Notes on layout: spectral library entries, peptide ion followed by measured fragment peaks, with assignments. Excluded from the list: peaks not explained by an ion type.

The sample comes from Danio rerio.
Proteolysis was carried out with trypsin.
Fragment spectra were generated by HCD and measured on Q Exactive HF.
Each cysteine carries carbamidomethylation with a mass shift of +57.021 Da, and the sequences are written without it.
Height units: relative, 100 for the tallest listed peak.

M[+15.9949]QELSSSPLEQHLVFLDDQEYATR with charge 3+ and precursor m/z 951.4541
(1469.71,24) (y12), (1356.64,56) (y11), (1224.59,27) (y21^2), (1168.07,22) (y20^2), (1110.51,22) (y9)
(1037.54,58) (y17^2), (997.42,32) (y8), (989.46,25) (b9), (882.40,34) (y7), (767.38,23) (y6)
(518.23,29) (b4), (405.14,100) (b3), (341.15,22) (b3-CH4SO), (276.10,94) (b2), (259.08,26) (b2-NH3)
(212.10,26) (b2-CH4SO), (175.12,21) (y1), (136.08,24) (imm(Y)), (120.08,39) (imm(F)), (110.07,47) (imm(H))
Assignment confidence: 0.99

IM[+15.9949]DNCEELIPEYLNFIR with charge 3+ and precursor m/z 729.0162
(1051.56,100) (y8), (1021.39,10) (b8), (1004.38,7) (b8-NH3), (954.51,11) (y7), (908.31,17) (b7)
(891.29,6) (b7-NH3), (825.47,26) (y6), (779.26,7) (b6), (662.40,6) (y5), (549.31,8) (y4)
(526.28,27) (y8^2), (288.20,5) (y2), (227.10,14) (int(PE)), (199.11,15) (int(PE-CO)), (197.13,5) (b2-CH4SO)
(175.12,10) (y1), (136.08,10) (imm(Y)), (120.08,28) (imm(F))
Assignment confidence: 0.99